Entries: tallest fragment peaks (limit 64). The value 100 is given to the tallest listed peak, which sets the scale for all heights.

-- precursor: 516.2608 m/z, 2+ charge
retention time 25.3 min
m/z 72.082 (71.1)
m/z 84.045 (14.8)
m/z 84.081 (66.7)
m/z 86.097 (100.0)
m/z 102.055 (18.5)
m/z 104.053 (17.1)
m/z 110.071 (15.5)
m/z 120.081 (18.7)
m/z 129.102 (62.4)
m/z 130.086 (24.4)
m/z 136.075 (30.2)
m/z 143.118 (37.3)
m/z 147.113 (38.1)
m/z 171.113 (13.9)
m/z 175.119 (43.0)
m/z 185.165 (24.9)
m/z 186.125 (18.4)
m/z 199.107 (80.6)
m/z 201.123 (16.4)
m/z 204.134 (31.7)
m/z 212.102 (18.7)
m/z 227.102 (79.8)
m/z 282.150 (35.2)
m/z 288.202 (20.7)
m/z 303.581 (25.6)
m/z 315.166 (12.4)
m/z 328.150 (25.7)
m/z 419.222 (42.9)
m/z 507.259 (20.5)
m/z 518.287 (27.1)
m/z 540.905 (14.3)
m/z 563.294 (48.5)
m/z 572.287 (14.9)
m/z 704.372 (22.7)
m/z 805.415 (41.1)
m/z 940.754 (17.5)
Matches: {"PETWVSQGK": "near certain"}
PTMs: none | Monoisotopic mass: 1030.5084 Da | Share of listed intensity explained: 58% | Bonds covered: 6 of 8 | Source protein: Thiosulfate sulfurtransferase (TST, P00586) | Species: Bos taurus | Measured neutral mass: 1030.507 Da | Specificity: one end was not made by the enzyme
Interpreted peaks:
immonium V	72.08
immonium E-H2O	84.05
immonium K-NH3	84.08
immonium E	102.06
y1-H2O	129.10
y1-NH3	130.09
y1	147.11
y2-H2O	186.13
a2	199.11
y2	204.13
b2	227.10
y3-NH3	315.17
b3	328.15
y4	419.22
prec-H2O^2	507.26
y5	518.29
y6	704.37
y7	805.42

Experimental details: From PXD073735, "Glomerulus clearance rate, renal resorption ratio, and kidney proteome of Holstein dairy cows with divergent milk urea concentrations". Material from Bos taurus was analysed. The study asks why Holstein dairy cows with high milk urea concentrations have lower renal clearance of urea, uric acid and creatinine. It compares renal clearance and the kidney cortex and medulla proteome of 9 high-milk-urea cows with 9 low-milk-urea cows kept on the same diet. Conditions of this sample: strain: German Holstein; material: kidney cortex and medulla; medium: total mixed ration, 15% crude protein. The digest was prepared with trypsin. MS used: Q Exactive HF.